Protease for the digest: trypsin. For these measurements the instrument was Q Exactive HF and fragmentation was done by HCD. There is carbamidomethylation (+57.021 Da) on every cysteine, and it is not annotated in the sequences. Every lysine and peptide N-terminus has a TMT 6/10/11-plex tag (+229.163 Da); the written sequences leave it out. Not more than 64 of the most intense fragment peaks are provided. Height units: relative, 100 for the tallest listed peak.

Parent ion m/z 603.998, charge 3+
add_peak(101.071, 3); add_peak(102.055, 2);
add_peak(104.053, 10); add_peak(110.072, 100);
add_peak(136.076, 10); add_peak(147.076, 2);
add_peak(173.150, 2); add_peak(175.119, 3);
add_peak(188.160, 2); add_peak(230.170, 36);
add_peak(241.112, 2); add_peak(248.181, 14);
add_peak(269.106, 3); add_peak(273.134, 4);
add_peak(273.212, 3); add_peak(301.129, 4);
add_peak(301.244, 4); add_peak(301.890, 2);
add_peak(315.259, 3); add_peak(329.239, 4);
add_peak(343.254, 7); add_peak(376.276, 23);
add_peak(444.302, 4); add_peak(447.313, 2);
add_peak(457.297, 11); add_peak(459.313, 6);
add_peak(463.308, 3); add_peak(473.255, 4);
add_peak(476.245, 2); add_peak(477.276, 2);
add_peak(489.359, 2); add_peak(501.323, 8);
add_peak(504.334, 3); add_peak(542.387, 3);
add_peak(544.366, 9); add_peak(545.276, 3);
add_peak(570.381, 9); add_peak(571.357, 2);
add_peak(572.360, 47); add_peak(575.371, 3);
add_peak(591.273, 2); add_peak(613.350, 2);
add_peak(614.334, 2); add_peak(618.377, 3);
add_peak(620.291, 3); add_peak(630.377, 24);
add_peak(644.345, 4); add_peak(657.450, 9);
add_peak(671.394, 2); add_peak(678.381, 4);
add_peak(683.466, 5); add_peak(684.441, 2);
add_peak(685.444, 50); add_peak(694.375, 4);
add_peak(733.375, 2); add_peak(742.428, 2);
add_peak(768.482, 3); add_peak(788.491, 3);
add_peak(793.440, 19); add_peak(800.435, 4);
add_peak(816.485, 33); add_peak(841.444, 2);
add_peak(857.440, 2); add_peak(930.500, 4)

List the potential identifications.
LTGAIMHYGNM(ox)K
Chance of being right: 0.99

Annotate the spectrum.
104.053 imm M; 110.072 imm H; 136.076 imm Y; 230.170 cleaved tag; 241.112 internal MH-CO; 269.106 internal MH; 273.134 internal HY-CO; 301.129 internal HY; 315.259 a1+; 343.254 b1+; 376.276 y1+; 444.302 b2+; 459.313 y2-CH4SO+; 477.276 b7++; 501.323 b3+; 544.366 a4+; 572.360 b4+; 630.377 y4-CH4SO+; 644.345 b10++; 657.450 a5+; 685.444 b5+; 694.375 y4+; 788.491 a6+; 793.440 y5-CH4SO+; 816.485 b6+; 857.440 y5+; 930.500 y6-CH4SO+